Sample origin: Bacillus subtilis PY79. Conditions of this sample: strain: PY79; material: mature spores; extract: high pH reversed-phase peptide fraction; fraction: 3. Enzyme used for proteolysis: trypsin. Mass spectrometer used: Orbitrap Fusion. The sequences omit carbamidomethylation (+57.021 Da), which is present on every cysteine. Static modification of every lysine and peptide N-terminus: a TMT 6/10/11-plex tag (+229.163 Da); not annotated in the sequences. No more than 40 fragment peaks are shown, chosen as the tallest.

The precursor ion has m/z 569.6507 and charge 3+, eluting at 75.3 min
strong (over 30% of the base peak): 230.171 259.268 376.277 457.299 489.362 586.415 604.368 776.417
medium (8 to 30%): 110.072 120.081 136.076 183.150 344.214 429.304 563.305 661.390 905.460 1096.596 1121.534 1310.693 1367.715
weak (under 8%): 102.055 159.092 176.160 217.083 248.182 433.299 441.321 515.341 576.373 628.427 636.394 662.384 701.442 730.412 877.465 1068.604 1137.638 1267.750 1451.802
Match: TALLWEDESGK
Probability correct: 0.90
Could also be: none found
Modified residues: only the fixed ones
Formula: C71[13C]8H125N15[15N]2O24
Theoretical neutral mass: 1705.9292 Da
Share of listed intensity explained: 20%
Bonds covered: 4 of 10
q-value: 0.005
Protein match: Uncharacterized acyl--CoA ligase YtcI (ytcI, C0SPB0)
Precursor neutral mass: 1705.930 Da
Order not fixed by the main ion series: T1-L3, W5-S9
Fragment assignments: 102.055 (Imm-E), 159.092 (Imm-W), 230.171 (intact tag), 376.277 (y1), 433.299 (y2), 515.341 (b3), 628.427 (b4)